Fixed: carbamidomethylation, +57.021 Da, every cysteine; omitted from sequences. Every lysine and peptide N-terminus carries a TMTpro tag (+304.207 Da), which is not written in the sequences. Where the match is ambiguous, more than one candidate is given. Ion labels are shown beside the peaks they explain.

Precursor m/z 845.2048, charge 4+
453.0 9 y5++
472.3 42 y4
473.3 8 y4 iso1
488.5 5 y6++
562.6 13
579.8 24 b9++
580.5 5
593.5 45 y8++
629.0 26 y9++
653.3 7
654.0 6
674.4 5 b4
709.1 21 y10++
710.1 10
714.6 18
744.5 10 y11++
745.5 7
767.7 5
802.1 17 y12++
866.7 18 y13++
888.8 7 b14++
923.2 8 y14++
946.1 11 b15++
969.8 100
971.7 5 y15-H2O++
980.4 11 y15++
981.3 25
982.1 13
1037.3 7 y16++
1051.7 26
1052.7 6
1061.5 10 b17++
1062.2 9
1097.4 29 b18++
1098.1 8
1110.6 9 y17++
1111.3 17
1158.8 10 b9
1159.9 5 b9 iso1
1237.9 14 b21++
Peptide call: AQGLAADQVFLDLEDACAPLAKPEAR
Match probability: 99%
Alternative assignments: none in contention
Mods: only the fixed ones
Calculated mass: 3376.7946 Da
Error: -1.3 ppm
Neutral mass: 3376.790 Da
Order not shown by the fragments: A1-L4, A5-V9, P19-L20, P23-R26

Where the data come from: The material is from Streptomyces venezuelae. The study asks how the response regulator MtrA controls development in Streptomyces venezuelae, whose deletion mutant is bald on R2YE but sporulates on MYM agar. Wild-type and mtrA deletion strains were grown on MYM or R2YE (without glucose) agar and compared by TMT-multiplexed proteomics. The sample: strain: NRRL B-65442; material: mycelium from agar colonies; time: 5 days; mixed channels: wild type and mtrA deletion, each on MYM agar and R2YE agar; genome: NZ_CP018074.1. The protease here was trypsin. Setup: Orbitrap Eclipse, CID. Fragment m/z values are accurate only to about 0.5.